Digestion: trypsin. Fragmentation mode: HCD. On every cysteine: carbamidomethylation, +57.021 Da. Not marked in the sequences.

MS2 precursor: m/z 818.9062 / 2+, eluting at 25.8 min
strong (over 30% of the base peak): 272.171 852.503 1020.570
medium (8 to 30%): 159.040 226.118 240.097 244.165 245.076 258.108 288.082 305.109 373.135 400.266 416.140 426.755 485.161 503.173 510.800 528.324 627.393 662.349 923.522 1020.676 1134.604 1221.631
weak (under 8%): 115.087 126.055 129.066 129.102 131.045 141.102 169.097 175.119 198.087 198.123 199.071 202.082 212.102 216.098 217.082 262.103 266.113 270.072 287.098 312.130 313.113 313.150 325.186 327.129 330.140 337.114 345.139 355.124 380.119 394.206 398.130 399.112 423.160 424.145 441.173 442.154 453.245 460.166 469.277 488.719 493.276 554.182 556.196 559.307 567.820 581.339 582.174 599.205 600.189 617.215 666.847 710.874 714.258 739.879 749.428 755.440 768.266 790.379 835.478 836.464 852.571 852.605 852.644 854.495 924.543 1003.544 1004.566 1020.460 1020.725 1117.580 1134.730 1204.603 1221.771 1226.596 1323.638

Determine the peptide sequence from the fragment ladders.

The precursor at m/z 818.9062 with charge 2+ has a neutral mass of 1635.798 Da.

y-ion series, C-terminus onward, starting at 19.018 (water plus a proton):
y1 175.119: +156.101 = R
y2 272.171: +97.052 = P
y3 400.266: +128.095 = K
y4 528.324: +128.058 = Q
y5 627.393: +99.069 = V
y7 852.503: +225.110 = maybe P + Q; order not shown
Whole peptide (MH+) minus the last y ion: 784.30 = residues left unassigned

b ladder, starting at 1.007 for a proton, read from the N-terminus:
b1 159.040: +158.033 = D with the terminal +43.01
b2 288.082: +129.042 = E
b3 416.140: +128.058 = Q
b4 503.173: +87.033 = S
b5 617.215: +114.042 = N

The complement of y 852.503 lies 168.09 from b 617.215: maybe A + P; order not shown

Reading, N- to C-terminus: (carb)-DEQSN[168.09][225.110]VQKPR (unresolved stretches are given as masses).

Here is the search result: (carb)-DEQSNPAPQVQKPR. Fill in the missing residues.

168.09 = PA (calculated 168.090)
225.110 = PQ (calculated 225.111)
Peptide mass: 1635.796 Da (calculated).

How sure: secure
Ion assignments:
175.119 → y1 +R
272.171 → y2 +P
400.266 → y3 +K
528.324 → y4 +Q
627.393 → y5 +V
852.503 → y7 +PQ
426.755 → y7++
510.800 → y9++ +PA
567.820 → y10++ +N
159.040 → b1 +(carb)-D
288.082 → b2 +E
416.140 → b3 +Q
503.173 → b4 +S
617.215 → b5 +N
835.478 → y7-NH3
559.307 → y10-NH3++
666.847 → y12-NH3++
270.072 → b2-H2O
398.130 → b3-H2O
399.112 → b3-NH3
485.161 → b4-H2O
599.205 → b5-H2O
600.189 → b5-NH3
131.045 → a1
312.130 → internal QSN-H2O
325.186 → internal PQV
327.129 → internal EQS-H2O
330.140 → internal QSN
345.139 → internal EQS
394.206 → internal PAPQ
453.245 → internal PQVQ
493.276 → internal PAPQV
581.339 → internal PQVQK